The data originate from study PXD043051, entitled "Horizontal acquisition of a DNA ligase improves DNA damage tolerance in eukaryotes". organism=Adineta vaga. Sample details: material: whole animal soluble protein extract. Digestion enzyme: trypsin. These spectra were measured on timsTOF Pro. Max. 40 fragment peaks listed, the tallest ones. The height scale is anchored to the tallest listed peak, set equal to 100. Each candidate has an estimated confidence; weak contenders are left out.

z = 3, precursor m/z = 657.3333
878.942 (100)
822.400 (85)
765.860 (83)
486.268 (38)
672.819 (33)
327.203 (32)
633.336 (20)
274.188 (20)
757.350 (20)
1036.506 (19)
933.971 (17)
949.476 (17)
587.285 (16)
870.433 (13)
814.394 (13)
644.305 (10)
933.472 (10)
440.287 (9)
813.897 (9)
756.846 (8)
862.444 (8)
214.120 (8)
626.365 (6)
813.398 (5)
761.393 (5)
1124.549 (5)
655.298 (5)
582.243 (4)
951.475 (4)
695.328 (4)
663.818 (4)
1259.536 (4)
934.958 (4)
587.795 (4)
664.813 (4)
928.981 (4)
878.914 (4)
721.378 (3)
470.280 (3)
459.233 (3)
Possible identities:
1. NVIIWGNHSSTQFPDVR (confidence 0.99)
Modified residues: none
Formula: C88H132N26O26
Mass error: -1.3 ppm
Intensity explained: 88%
Neutral mass: 1968.978 Da
Residues the ladder does not order: N1-V2, P14-D15, V16-R17
Annotation: 274.188 y(2); 486.268 y(4); 633.336 y(5); 761.393 y(6); 862.444 y(7); 949.476 y(8); 1036.506 y(9); 587.285 y(10)²⁺; 644.305 y(11)²⁺; 672.819 y(12)²⁺; 765.860 y(13)²⁺; 822.400 y(14)²⁺; 878.942 y(15)²⁺; 214.120 b(2); 327.203 b(3); 440.287 b(4); 626.365 b(5); 663.818 y(12)-H2O²⁺; 756.846 y(13)-H2O²⁺; 757.350 y(13)-NH3²⁺; 813.398 y(14)-H2O²⁺; 870.433 y(15)-NH3²⁺; 459.233 b(8)-NH3²⁺; 470.280 internal IIWG; 813.897 y(14)-H2O²⁺ 13C; 814.394 y(14)-H2O²⁺ 13C2